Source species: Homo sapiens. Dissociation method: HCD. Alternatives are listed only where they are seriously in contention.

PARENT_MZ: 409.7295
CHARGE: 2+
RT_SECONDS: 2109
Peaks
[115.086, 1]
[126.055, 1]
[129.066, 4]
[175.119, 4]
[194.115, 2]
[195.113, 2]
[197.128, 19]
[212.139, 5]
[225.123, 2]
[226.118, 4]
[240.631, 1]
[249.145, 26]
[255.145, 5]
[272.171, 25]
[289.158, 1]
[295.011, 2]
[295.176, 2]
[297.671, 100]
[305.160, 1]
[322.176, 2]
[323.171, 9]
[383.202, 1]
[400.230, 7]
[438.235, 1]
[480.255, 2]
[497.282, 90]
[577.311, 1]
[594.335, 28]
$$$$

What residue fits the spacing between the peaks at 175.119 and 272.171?
It works out to 97.052, which fits proline (P) (residue mass 97.053).

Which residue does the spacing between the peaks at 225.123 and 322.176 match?
A difference of 97.053 is observed; it matches proline (P), residue mass 97.053.

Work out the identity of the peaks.
y1+ = 175.119 | int PP = 195.113 | a2+ = 197.128 | b2+ = 225.123 | int PQ = 226.118 | y4-NH3++ = 240.631 | y4++ = 249.145 | y2-NH3+ = 255.145 | y2+ = 272.171 | y5-NH3++ = 289.158 | y5++ = 297.671 | b3+ = 322.176 | int PPQ = 323.171 | y3-NH3+ = 383.202 | y3+ = 400.230 | y4-NH3+ = 480.255 | y4+ = 497.282 | y5-NH3+ = 577.311 | y5+ = 594.335

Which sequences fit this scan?
[Gln->pyro-Glu]-QIPPQPR 0.98

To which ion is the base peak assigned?
mz=297.671; ion=y5++; description=the last 5 residues (PPQPR), charge 2+

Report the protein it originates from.
NCK-interacting protein with SH3 domain (NCKIPSD, Q9NZQ3), residues 169 to 175; number of other genes with the same peptide: 1.

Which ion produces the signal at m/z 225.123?
The identity of the m/z 225.123 peak is b2+: the first 2 residues (QI), charge 1+.